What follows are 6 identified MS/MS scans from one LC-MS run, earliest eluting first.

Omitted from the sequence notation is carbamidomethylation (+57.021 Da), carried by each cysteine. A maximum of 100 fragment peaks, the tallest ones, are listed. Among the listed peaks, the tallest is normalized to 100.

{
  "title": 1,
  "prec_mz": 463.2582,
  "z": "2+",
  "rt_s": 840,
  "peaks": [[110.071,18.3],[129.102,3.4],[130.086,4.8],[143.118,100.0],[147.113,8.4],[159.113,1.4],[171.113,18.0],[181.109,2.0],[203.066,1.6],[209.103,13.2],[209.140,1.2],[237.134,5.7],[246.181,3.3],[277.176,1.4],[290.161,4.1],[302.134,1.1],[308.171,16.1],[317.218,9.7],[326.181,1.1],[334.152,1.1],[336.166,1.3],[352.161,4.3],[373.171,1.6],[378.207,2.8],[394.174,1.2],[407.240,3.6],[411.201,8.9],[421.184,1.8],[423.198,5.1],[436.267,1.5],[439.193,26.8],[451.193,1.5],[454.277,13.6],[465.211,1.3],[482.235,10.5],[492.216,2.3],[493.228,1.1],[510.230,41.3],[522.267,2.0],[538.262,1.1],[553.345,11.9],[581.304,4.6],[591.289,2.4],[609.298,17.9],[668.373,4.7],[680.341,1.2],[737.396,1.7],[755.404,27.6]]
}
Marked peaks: 147.113 -> y1+ +K | 246.181 -> y2+ +V | 317.218 -> y3+ +A | 454.277 -> y4+ +H | 553.345 -> y5+ +V | 277.176 -> y5++ | 668.373 -> y6+ +D | 755.404 -> y7+ +S | 378.207 -> y7++ | 171.113 -> b2+ +AV | 373.171 -> b4+ +SD | 609.298 -> b6+ +VH | 680.341 -> b7+ +A | 129.102 -> y1-H2O+ | 130.086 -> y1-NH3+ | 436.267 -> y4-H2O+ | 737.396 -> y7-H2O+ | 591.289 -> b6-H2O+ | 143.118 -> a2+ | 581.304 -> a6+ | 181.109 -> internal HA-CO | 203.066 -> internal SD | 209.103 -> internal HA | 209.140 -> internal VH-CO | 237.134 -> internal VH | 302.134 -> internal VSD | 308.171 -> internal VHA | 352.161 -> internal DVH | 407.240 -> internal VHAV | 423.198 -> internal DVHA | 439.193 -> internal SDVH | 110.071 -> immonium H
Top hit: AVSDVHAVK [very high]
Modifications: none
Neutral mass: 924.502 Da

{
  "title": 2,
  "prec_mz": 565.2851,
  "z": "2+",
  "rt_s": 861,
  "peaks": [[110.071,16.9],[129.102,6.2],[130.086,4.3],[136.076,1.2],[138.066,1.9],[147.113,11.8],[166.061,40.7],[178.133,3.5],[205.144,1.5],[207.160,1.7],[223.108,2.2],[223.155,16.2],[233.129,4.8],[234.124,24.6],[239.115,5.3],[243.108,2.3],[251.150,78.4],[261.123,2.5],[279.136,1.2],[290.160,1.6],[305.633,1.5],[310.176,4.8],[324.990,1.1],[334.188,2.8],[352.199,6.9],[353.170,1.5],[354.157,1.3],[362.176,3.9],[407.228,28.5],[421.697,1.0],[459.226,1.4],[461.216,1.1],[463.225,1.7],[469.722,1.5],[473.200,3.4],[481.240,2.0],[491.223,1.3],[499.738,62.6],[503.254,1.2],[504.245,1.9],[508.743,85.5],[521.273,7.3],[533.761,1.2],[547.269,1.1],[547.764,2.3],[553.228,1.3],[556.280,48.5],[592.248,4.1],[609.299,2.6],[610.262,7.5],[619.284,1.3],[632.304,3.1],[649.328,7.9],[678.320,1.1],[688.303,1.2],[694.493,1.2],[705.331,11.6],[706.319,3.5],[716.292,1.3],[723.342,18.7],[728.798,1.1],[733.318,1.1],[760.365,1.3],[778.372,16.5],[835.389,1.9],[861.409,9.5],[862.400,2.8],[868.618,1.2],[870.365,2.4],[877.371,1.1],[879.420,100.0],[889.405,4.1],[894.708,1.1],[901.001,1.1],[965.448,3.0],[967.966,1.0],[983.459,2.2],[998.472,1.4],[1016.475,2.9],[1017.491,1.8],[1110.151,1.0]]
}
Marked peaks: 147.113 -> y1+ +K | 310.176 -> y2+ +Y | 407.228 -> y3+ +P | 521.273 -> y4+ +N | 649.328 -> y5+ +Q | 778.372 -> y6+ +E | 879.420 -> y7+ +T | 1016.475 -> y8+ +H | 508.743 -> y8++ | 251.150 -> b2+ +IH | 352.199 -> b3+ +T | 481.240 -> b4+ +E | 609.299 -> b5+ +Q | 723.342 -> b6+ +N | 362.176 -> b6++ | 983.459 -> b8+ +PY | 129.102 -> y1-H2O+ | 130.086 -> y1-NH3+ | 504.245 -> y4-NH3+ | 632.304 -> y5-NH3+ | 760.365 -> y6-H2O+ | 861.409 -> y7-H2O+ | 862.400 -> y7-NH3+ | 998.472 -> y8-H2O+ | 499.738 -> y8-H2O++ | 334.188 -> b3-H2O+ | 463.225 -> b4-H2O+ | 705.331 -> b6-H2O+ | 706.319 -> b6-NH3+ | 353.170 -> b6-H2O++ | 965.448 -> b8-H2O+ | 223.155 -> a2+ | 556.280 -> parent-H2O++ | 233.129 -> internal PY-CO | 239.115 -> internal HT | 243.108 -> internal QN | 261.123 -> internal PY | 473.200 -> internal TEQN | 110.071 -> immonium H | 136.076 -> immonium Y
Top hit: IHTEQNPYK [very high]
Modifications: none
Neutral mass: 1128.556 Da

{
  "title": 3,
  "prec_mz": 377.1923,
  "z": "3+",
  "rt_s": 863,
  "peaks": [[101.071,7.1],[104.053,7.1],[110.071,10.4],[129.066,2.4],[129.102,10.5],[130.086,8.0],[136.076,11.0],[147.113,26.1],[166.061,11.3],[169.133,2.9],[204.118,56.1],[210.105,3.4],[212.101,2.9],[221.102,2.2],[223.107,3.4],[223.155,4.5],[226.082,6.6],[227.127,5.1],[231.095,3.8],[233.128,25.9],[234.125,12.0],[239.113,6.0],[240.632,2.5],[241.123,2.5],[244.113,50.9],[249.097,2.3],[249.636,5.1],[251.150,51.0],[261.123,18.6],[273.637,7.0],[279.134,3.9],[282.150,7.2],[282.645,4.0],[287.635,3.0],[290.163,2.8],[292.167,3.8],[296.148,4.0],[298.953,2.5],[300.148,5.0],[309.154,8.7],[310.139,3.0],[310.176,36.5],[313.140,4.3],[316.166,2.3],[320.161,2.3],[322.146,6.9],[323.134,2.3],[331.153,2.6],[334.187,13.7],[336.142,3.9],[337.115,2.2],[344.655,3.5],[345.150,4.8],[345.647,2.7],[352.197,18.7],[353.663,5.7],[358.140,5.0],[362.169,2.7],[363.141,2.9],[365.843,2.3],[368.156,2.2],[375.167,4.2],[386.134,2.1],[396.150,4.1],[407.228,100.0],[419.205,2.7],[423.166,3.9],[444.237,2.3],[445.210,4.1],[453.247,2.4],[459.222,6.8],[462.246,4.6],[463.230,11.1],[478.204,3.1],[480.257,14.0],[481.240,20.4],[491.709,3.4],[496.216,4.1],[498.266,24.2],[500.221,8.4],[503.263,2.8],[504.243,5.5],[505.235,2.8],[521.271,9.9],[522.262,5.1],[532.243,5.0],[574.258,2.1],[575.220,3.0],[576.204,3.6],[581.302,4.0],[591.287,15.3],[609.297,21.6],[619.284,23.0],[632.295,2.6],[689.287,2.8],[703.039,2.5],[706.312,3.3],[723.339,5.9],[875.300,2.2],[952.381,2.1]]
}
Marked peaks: 147.113 -> y1+ +K | 310.176 -> y2+ +Y | 407.228 -> y3+ +P | 204.118 -> y3++ | 521.271 -> y4+ +N | 251.150 -> b2+ +IH | 352.197 -> b3+ +T | 481.240 -> b4+ +E | 241.123 -> b4++ | 609.297 -> b5+ +Q | 723.339 -> b6+ +N | 129.102 -> y1-H2O+ | 130.086 -> y1-NH3+ | 292.167 -> y2-H2O+ | 503.263 -> y4-H2O+ | 504.243 -> y4-NH3+ | 334.187 -> b3-H2O+ | 463.230 -> b4-H2O+ | 591.287 -> b5-H2O+ | 296.148 -> b5-H2O++ | 706.312 -> b6-NH3+ | 353.663 -> b6-NH3++ | 223.155 -> a2+ | 453.247 -> a4+ | 581.302 -> a5+ | 212.101 -> internal NP | 221.102 -> internal HT-H2O | 231.095 -> internal TE | 233.128 -> internal PY-CO | 239.113 -> internal HT | 261.123 -> internal PY | 368.156 -> internal HTE | 375.167 -> internal NPY | 496.216 -> internal HTEQ | 101.071 -> immonium Q | 110.071 -> immonium H | 136.076 -> immonium Y
Top hit: IHTEQNPYK [very high]
Modifications: none
Neutral mass: 1128.555 Da

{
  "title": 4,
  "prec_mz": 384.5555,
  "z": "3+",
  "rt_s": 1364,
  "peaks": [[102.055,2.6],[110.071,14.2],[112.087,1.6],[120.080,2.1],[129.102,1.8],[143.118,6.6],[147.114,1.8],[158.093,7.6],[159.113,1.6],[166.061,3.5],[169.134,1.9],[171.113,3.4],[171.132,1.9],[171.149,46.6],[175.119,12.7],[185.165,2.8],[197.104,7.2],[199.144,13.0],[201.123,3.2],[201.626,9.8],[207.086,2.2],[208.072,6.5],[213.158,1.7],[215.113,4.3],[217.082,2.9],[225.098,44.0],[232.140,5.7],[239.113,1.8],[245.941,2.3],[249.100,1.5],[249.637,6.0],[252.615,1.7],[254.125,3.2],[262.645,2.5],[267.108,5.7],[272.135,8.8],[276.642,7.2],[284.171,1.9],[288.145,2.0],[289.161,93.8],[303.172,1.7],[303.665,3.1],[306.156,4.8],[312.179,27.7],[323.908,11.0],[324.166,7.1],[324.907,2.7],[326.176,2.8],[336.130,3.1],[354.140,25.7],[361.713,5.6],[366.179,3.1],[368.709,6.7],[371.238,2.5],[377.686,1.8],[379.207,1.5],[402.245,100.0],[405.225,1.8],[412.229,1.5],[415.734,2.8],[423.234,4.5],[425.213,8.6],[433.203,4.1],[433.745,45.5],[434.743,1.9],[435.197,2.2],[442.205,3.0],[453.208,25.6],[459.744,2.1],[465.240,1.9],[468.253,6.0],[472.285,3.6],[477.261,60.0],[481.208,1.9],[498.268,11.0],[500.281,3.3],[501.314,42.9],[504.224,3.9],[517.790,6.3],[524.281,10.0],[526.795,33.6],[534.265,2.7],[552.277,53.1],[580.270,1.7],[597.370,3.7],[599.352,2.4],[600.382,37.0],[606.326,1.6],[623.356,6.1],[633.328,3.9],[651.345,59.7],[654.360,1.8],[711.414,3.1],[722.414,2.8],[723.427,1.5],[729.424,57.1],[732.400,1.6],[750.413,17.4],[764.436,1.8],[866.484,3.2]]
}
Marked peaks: 175.119 -> y1+ +R | 232.140 -> y2+ +G | 289.161 -> y3+ +G | 402.245 -> y4+ +L | 201.626 -> y4++ | 501.314 -> y5+ +V | 600.382 -> y6+ +V | 729.424 -> y7+ +E | 866.484 -> y8+ +H | 433.745 -> y8++ | 477.261 -> y9++ +S | 526.795 -> y10++ +V | 199.144 -> b2+ +VV | 423.234 -> b4+ +SH | 552.277 -> b5+ +E | 276.642 -> b5++ | 651.345 -> b6+ +V | 326.176 -> b6++ | 750.413 -> b7+ +V | 158.093 -> y1-NH3+ | 215.113 -> y2-NH3+ | 272.135 -> y3-NH3+ | 711.414 -> y7-H2O+ | 468.253 -> y9-H2O++ | 517.790 -> y10-H2O++ | 405.225 -> b4-H2O+ | 534.265 -> b5-H2O+ | 633.328 -> b6-H2O+ | 732.400 -> b7-H2O+ | 171.149 -> a2+ | 524.281 -> a5+ | 722.414 -> a7+ | 143.118 -> internal LG-CO | 171.113 -> internal LG | 185.165 -> internal VL-CO | 197.104 -> internal SH-CO | 207.086 -> internal SH-H2O | 213.158 -> internal VL | 225.098 -> internal SH | 239.113 -> internal HE-CO | 249.100 -> internal HE-H2O | 267.108 -> internal HE | 306.156 -> internal VSH-H2O | 324.166 -> internal VSH | 336.130 -> internal SHE-H2O | 354.140 -> internal SHE | 366.179 -> internal HEV | 453.208 -> internal VSHE | 102.055 -> immonium E | 110.071 -> immonium H | 112.087 -> immonium R-NH3
Top hit: VVSHEVVLGGR [very high]
Modifications: none
Neutral mass: 1150.645 Da

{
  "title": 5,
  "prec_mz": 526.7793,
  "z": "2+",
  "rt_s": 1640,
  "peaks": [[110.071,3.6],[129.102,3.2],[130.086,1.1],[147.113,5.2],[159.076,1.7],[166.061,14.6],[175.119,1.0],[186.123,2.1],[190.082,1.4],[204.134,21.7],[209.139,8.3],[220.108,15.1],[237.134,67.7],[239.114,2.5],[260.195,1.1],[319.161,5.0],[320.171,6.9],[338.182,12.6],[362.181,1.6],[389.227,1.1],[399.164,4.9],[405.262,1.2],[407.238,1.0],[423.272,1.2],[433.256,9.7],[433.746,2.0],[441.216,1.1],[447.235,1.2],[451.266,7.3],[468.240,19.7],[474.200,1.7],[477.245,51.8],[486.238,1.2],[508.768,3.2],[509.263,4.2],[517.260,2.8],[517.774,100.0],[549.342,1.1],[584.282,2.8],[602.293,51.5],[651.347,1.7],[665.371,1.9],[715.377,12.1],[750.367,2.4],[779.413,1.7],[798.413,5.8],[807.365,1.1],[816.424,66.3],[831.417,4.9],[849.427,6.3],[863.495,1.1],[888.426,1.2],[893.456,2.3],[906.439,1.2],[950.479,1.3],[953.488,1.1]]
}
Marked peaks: 147.113 -> y1+ +K | 204.134 -> y2+ +G | 319.161 -> y3+ +D | 602.293 -> y5+ +PW | 715.377 -> y6+ +I | 816.424 -> y7+ +T | 953.488 -> y8+ +H | 477.245 -> y8++ | 237.134 -> b2+ +VH | 338.182 -> b3+ +T | 451.266 -> b4+ +I | 849.427 -> b7+ +PWD | 906.439 -> b8+ +G | 129.102 -> y1-H2O+ | 130.086 -> y1-NH3+ | 186.123 -> y2-H2O+ | 584.282 -> y5-H2O+ | 798.413 -> y7-H2O+ | 468.240 -> y8-H2O++ | 320.171 -> b3-H2O+ | 433.256 -> b4-H2O+ | 831.417 -> b7-H2O+ | 209.139 -> a2+ | 423.272 -> a4+ | 517.774 -> parent-H2O++ | 239.114 -> internal HT | 399.164 -> internal PWD | 110.071 -> immonium H
Top hit: VHTIPWDGK [very high]
Modifications: none
Neutral mass: 1051.544 Da

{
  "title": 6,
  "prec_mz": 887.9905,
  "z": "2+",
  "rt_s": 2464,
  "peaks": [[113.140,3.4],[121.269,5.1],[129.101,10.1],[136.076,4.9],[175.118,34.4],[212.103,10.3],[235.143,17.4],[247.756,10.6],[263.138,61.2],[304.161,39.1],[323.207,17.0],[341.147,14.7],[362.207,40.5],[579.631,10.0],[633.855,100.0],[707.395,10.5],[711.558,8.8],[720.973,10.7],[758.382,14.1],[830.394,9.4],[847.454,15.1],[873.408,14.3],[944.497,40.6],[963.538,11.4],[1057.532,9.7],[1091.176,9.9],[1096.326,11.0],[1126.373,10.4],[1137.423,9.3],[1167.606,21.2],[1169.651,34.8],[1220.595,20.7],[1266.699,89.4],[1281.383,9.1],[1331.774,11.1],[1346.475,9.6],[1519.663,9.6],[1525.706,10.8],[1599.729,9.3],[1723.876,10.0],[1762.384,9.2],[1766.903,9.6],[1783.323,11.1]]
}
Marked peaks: 175.118 -> y1+ +R | 304.161 -> y2+ +E | 847.454 -> y7+ | 944.497 -> y8+ +P | 1169.651 -> y10+ +PK | 1266.699 -> y11+ +P | 633.855 -> y11++ | 707.395 -> y12++ +F | 263.138 -> b2+ +VY | 362.207 -> b3+ +V | 235.143 -> a2+ | 323.207 -> internal PPK | 136.076 -> immonium Y
Top hit: VYVFPPKPITLTDER [very high]
Modifications: none
Neutral mass: 1773.966 Da

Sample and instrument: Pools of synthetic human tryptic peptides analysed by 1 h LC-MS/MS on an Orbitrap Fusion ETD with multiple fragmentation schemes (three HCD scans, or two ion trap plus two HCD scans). Recorded for this sample: run type: standard. Frag. method: HCD. Origin: chemical peptide synthesis.